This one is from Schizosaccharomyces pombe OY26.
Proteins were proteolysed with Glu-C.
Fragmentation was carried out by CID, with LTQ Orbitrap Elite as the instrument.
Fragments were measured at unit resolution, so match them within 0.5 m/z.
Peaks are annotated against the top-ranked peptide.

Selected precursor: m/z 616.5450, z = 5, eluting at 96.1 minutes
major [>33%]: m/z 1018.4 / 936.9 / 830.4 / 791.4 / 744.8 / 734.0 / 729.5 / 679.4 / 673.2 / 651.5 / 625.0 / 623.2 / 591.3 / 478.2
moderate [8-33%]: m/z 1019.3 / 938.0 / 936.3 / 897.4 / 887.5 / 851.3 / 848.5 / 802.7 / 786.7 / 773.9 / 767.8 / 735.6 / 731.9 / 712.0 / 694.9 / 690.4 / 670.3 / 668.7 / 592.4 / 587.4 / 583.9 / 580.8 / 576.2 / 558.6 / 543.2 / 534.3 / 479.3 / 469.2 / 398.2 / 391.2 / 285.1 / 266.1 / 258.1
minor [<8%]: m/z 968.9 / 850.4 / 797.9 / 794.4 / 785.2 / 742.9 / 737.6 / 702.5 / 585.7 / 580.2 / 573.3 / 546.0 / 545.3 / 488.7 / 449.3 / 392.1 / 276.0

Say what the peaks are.
y3 +SRE 391.2
y4 +S 478.2
y5 +L 591.3
y6 +V 690.4
y8 +SA 848.5
b9^2 488.7
b10^2 +I 545.3
b15^2 786.7
b18^2 +SGG 887.5
b19^2 +V 936.9
b19^3 625.0
b20^2 +Y 1018.4
b20^3 679.4
b22^3 +PV 744.8
y5-H2O 573.3
b16^2 or b25^3 830.4
y3 13C 392.1
y4 13C 479.3
y5 13C 592.4

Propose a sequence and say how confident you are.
{"HSNVKPDVVILGKAISGGVYPVSAVLSSRE": "99%"}

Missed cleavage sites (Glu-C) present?
There are none.